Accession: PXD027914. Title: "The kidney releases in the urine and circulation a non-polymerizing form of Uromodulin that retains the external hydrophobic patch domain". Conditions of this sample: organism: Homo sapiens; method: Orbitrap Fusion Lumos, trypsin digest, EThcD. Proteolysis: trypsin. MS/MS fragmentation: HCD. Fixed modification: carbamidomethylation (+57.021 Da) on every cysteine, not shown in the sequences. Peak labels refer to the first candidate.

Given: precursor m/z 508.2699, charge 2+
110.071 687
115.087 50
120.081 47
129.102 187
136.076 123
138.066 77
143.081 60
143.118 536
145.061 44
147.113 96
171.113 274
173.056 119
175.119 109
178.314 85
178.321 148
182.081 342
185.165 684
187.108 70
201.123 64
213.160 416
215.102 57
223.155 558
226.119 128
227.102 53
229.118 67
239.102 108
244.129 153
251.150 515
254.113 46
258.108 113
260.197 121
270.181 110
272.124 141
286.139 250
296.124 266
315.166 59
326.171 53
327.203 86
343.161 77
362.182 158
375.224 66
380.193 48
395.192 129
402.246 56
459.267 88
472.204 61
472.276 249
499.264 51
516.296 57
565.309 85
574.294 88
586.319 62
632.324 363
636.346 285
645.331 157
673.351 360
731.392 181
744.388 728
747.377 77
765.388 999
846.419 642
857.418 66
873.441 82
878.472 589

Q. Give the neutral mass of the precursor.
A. Subtract 1.00728 from the m/z and multiply the result by 2: 1014.525 Da.

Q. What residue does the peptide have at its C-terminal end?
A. The residue is arginine (R).

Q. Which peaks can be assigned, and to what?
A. 175.119 -> y1; 402.246 -> y4; 565.309 -> y5; 636.346 -> y6; 765.388 -> y7; 878.472 -> y8; 251.150 -> b2; 380.193 -> b3; 226.119 -> b4++; 747.377 -> y7-H2O; 362.182 -> b3-H2O; 223.155 -> a2; 499.264 -> precursor-H2O++; 110.071 -> H immonium; 136.076 -> Y immonium

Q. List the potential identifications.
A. HLEAYLGGR
Confidence in the match: 0.99
Runners-up: n/a

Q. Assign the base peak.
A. m/z 765.388 is labelled y7, which refers to the last 7 residues (EAYLGGR), charge 1+.

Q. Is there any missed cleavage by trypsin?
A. Zero.

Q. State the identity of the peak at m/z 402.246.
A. The peak at m/z 402.246 is assigned to y4, which represents the last 4 residues (LGGR), charge 1+.